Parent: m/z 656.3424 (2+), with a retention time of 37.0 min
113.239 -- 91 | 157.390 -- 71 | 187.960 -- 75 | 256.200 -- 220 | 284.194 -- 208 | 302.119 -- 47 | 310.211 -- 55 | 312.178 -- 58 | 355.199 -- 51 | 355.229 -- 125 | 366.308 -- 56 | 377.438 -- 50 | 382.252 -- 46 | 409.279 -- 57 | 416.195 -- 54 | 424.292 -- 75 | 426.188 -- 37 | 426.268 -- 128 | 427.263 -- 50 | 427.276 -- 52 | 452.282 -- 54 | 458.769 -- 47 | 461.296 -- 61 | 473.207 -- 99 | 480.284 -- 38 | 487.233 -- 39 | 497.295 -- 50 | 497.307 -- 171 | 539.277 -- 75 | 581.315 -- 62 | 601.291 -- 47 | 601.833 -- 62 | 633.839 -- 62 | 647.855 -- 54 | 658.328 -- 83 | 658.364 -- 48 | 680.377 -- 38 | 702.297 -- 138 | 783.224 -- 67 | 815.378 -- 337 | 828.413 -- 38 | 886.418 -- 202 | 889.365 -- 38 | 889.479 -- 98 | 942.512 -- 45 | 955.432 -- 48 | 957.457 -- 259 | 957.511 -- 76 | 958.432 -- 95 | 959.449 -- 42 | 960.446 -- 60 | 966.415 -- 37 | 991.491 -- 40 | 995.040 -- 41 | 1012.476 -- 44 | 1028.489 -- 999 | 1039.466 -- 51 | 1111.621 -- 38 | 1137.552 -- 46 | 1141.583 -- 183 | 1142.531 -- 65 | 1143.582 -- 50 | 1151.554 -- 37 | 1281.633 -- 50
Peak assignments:
312.178,y2 +HR
702.297,y5 +TEC[+57.0215]
815.378,y6 +L
886.418,y7 +A
957.457,y8 +A
1028.489,y9 +A
1141.583,y10 +L
284.194,b2 +[+57.0215]-IL
355.229,b3 +A
426.268,b4 +A
497.307,b5 +A
1137.552,b10
256.200,a2
Sequence: [+57.0215]-ILAAALTEC[+57.0215]HR 85%
Mods: carbamidomethylation on the N-terminus and carbamidomethylation on C9
Chemical formula: C55H94N18O17S
Calculated monoisotopic mass: 1310.6765 Da
Mass error: -4.8 ppm
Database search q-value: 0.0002
Protein match: Ran GTPase-activating protein 1 (RANGAP1, P46060)
Taxon: Homo sapiens
Neutral mass: 1310.670 Da
Residues whose order the peaks leave open: T7-C9

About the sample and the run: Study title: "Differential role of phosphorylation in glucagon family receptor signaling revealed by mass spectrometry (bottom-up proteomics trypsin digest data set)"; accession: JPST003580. The sample material stems from Homo sapiens. Conditions of this sample: strain: FreeStyle 293-F; material: cells; treatment: biotinylated GCGR agonist; dose: 1 µM; time: 10 min. Enzyme used for proteolysis: trypsin.